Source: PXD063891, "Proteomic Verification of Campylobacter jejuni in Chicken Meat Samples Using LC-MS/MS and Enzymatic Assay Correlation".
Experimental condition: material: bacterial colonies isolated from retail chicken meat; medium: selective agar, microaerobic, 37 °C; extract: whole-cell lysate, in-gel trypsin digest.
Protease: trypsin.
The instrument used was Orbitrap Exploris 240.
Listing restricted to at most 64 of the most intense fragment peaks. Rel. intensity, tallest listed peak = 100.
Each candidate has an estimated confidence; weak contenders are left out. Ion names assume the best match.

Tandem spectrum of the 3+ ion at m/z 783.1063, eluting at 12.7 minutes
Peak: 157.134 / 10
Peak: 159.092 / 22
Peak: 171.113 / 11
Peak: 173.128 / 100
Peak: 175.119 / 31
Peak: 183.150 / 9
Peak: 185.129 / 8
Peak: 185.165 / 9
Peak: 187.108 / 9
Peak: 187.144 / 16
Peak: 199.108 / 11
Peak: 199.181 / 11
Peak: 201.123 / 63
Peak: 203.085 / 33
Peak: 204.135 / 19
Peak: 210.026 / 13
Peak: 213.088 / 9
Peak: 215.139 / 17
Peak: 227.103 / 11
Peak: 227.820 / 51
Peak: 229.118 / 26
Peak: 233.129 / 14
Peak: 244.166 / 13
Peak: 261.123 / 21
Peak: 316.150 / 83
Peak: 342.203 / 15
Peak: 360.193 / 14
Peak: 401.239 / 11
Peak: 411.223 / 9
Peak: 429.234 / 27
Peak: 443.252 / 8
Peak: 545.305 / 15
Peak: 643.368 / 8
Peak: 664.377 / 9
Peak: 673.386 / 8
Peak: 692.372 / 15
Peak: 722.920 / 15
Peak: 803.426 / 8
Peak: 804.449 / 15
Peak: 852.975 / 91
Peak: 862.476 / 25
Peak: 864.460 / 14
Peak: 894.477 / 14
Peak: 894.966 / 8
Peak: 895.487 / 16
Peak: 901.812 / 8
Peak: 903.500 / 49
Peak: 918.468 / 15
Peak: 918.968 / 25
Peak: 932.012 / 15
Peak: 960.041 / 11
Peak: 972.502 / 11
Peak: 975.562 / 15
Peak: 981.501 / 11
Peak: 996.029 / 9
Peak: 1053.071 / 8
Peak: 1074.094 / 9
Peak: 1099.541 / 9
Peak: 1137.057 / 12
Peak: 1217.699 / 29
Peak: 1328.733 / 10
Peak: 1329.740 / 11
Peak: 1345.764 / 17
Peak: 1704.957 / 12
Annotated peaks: y2 (204.135), y7 (545.305), y8 (692.372), y10 (862.476), y11 (975.562), y14 (1217.699), y15 (1345.764), y15^2 (673.386), y16^2 (722.920), y17^2 (804.449), y18 (1704.957), y18^2 (852.975), y20^2 (960.041), y22^2 (1074.094), b2 (201.123), b3 (316.150), b4 (429.234), b6 (643.368), y2-17 (187.108), y15-17 (1328.733), b4-18 (411.223), a2 (173.128), a4 (401.239), int. IG (171.113), int. LT-28 (187.144), int. TP (199.108), int. LT (215.139), int. ID (229.118), int. PY-28 (233.129), int. PY (261.123), int. IDL (342.203), int. PYV (360.193), int. DLLT (443.252), y15-17 isotope (1329.740)
Possible identities:
1) SIDLLTPYVQGGKIGLFGGAGVGK: 99%
Modified residues: none
Precursor mass error: +1.0 ppm
Precursor neutral mass: 2346.297 Da
Order not fixed by the main ion series: S1-I2, L5-T6, G11-K13, G15-L16, G18-V22, G23-K24